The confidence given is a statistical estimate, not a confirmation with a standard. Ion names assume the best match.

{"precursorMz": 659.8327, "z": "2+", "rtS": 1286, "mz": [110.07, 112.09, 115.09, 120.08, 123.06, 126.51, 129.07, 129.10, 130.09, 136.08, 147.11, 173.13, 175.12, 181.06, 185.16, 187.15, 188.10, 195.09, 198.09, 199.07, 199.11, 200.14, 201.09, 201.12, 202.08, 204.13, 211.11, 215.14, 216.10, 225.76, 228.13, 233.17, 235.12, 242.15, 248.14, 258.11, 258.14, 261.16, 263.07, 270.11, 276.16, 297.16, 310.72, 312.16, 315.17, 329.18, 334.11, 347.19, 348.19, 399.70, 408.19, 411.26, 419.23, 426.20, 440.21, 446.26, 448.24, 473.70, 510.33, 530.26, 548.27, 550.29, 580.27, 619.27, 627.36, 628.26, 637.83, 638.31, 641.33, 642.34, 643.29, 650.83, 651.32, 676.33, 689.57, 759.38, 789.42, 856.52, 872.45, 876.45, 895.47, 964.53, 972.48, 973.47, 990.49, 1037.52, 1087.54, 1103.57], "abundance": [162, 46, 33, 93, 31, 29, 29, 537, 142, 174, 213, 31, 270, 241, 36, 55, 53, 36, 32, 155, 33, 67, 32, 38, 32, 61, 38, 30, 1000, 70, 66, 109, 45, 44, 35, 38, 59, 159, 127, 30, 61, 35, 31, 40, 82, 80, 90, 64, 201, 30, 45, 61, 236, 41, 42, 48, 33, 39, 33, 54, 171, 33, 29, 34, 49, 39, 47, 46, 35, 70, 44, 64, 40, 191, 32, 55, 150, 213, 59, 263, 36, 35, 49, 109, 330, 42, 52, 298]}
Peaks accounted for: 216.10 (b2), 129.10 (y1-H2O), 990.49 (y10), 1103.57 (y11), 876.45 (y9), 419.23 (y5), 147.11 (y1), 348.19 (y4), 676.33 (y7), 548.27 (y6), 261.16 (y3), 199.07 (b2-NH3), 789.42 (y8), 130.09 (y1-NH3), 973.47 (y10-NH3), 315.17 (internal LNS), 329.18 (b3), 200.14 (internal LN-CO), 228.13 (internal LN), 650.83 (precursor-H2O++), 204.13 (y2), 530.26 (b5), 188.10 (a2), 972.48 (y10-H2O), 242.15 (internal QL), 426.20 (b4-NH3), 312.16 (b3-NH3), 651.32 (precursor-NH3++), 201.12 (internal SL), 258.11 (internal QE), 297.16 (internal LNS-H2O), 202.08 (internal NS), 201.09 (internal EA), 198.09 (b2-H2O), 173.13 (internal SL-CO)
Possible identities:
#1 SQLNSLQEASGGK | 0.99
PTMs: none; Molecular formula: C53H91N17O22; Monoisotopic mass: 1317.6525 Da; Bond coverage: 11 of 12; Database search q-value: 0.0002

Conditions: The protease here was trypsin. Which fragmentation method? HCD.